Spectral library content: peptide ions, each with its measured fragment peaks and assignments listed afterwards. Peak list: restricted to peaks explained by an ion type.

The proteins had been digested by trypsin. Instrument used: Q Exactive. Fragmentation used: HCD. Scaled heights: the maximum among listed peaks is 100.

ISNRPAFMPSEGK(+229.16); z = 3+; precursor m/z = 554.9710
102.056;8% = imm. E
104.054;41% = imm. M
112.088;5% = imm. R-NH3
120.082;37% = imm. F
141.104;11% = PA-CO internal
157.099;25% = PS-CO internal
167.083;14% = PS-H2O internal
169.099;14% = PA internal
173.130;5% = a2
183.114;4% = b2-H2O
185.094;18% = PS internal
199.074;4% = SE-H2O internal
201.125;5% = b2
217.084;4% = SE internal
230.172;74% = intact tag
316.168;10% = PAF internal
358.187;5% = SNR internal
373.719;19% = y5²⁺
376.279;27% = y1
393.720;4% = b7²⁺
433.301;100% = y2
443.277;6% = a4
454.244;8% = b4-NH3
471.272;25% = b4
544.335;11% = y3-H2O
562.345;60% = y3
611.368;15% = a6
622.336;4% = b6-NH3
631.366;11% = y4-H2O
639.363;22% = b6
649.378;97% = y4
728.422;9% = y5-H2O
746.431;68% = y5
758.437;80% = a7
769.406;5% = b7-NH3
775.411;5% = y12²⁺
786.432;56% = b7
889.479;84% = a8
917.474;31% = b8
Chance of being right: 0.99

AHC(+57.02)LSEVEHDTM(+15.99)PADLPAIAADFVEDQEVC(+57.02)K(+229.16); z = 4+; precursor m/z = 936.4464
110.073;13% = imm. H
120.082;50% = imm. F
141.104;13% = PA-CO internal
143.083;6% = AA internal
169.099;35% = PA internal
181.110;10% = a2
185.130;7% = AI internal
209.106;54% = b2
219.151;6% = FV-CO internal
229.121;9% = EV internal
230.173;31% = intact tag
235.111;7% = DF-CO internal
244.095;12% = DQ internal
247.146;6% = FV internal
258.111;15% = QE internal
263.105;6% = DF internal
282.184;17% = LPA internal
284.127;33% = PAD internal
334.143;7% = ADF internal
353.222;12% = PAIA internal
355.129;5% = EDQ-H2O internal
369.138;20% = b3
371.196;7% = IAAD internal
373.139;6% = EDQ internal
376.280;50% = y1
397.212;12% = PADL internal
482.223;7% = b4
536.312;100% = y2
539.288;20% = PAIAAD internal
635.381;58% = y3
640.276;7% = b11²⁺
698.298;6% = b6
704.790;7% = b12-H2O²⁺
705.295;11% = b12-H2O²⁺+i
713.797;29% = b12²⁺
764.426;31% = y4
797.369;8% = b7
797.842;10% = b14²⁺
846.349;8% = b15-H2O²⁺
855.357;81% = b15²⁺
875.461;12% = y5-NH3
892.486;14% = y5
902.889;8% = b16-H2O²⁺
911.899;41% = b16²⁺
995.944;21% = b18²⁺
1007.515;20% = y6
1119.529;5% = y7-NH3
1136.559;26% = y7
1178.496;7% = b10
1235.627;10% = y8
1426.580;13% = b12
Chance of being right: 0.99

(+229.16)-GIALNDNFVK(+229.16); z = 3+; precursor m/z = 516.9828
120.082;56% = imm. F
157.135;5% = IA-CO internal
185.131;4% = IA internal
202.084;2% = ND-CO internal
228.136;2% = LN internal
230.080;8% = ND internal
230.173;34% = intact tag
287.194;14% = b1
359.253;3% = y1-NH3
372.285;18% = a2
376.279;100% = y1
400.280;36% = b2
443.323;10% = a3
471.318;85% = b3
475.349;53% = y2
556.407;5% = a4
584.402;29% = b4
622.419;7% = y3
698.446;14% = b5
813.474;19% = b6
910.486;2% = b7-NH3
927.517;9% = b7
Chance of being right: 0.99

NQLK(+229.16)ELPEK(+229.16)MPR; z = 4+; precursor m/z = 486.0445
102.056;10% = imm. E
112.088;6% = imm. R-NH3
158.094;5% = y1-NH3
175.121;13% = y1
226.084;18% = b2-NH3
230.172;86% = intact tag
243.111;19% = b2
255.148;15% = y2-NH3
272.174;11% = y2
380.742;16% = y4²⁺
445.264;6% = y5²⁺
493.791;100% = y6²⁺
529.326;18% = y9³⁺
550.334;19% = y7²⁺
567.022;19% = y10³⁺
567.356;23% = y10³⁺+i
582.388;6% = LK(+229.16)E-H2O internal
584.367;6% = PEK(+229.16) internal
600.396;12% = LK(+229.16)E internal
614.854;13% = y8²⁺
986.575;6% = y6
Chance of being right: 0.99

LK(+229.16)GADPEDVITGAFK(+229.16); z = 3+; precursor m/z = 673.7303
102.056;5% = imm. E
120.082;15% = imm. F
159.078;10% = TG internal
185.094;9% = DP-CO internal
187.110;4% = DV-CO internal
187.146;6% = IT-CO internal
199.110;14% = PE-CO internal
213.089;8% = DP internal
215.105;4% = DV internal
215.141;5% = IT internal
227.105;26% = PE internal
230.116;6% = TGA internal
230.173;72% = intact tag
244.095;6% = GAD internal
324.122;6% = DPE-H2O internal
342.133;87% = DPE internal
357.725;4% = b5²⁺
376.279;60% = y1
406.251;4% = b6²⁺
441.202;12% = PEDV internal
457.161;17% = DPED internal
470.774;8% = b7²⁺
471.355;14% = b2
519.282;8% = b8-H2O²⁺
523.350;50% = y2
528.288;23% = b8²⁺
528.374;8% = b3
571.420;5% = a4
577.823;13% = b9²⁺
594.387;27% = y3
599.414;19% = b4
601.357;30% = K(+229.16)GAD internal
651.409;69% = y4
696.429;5% = b5-H2O
714.442;100% = b5
752.457;76% = y5
865.543;18% = y6
1055.569;19% = b8
1154.629;5% = b9
Chance of being right: 0.99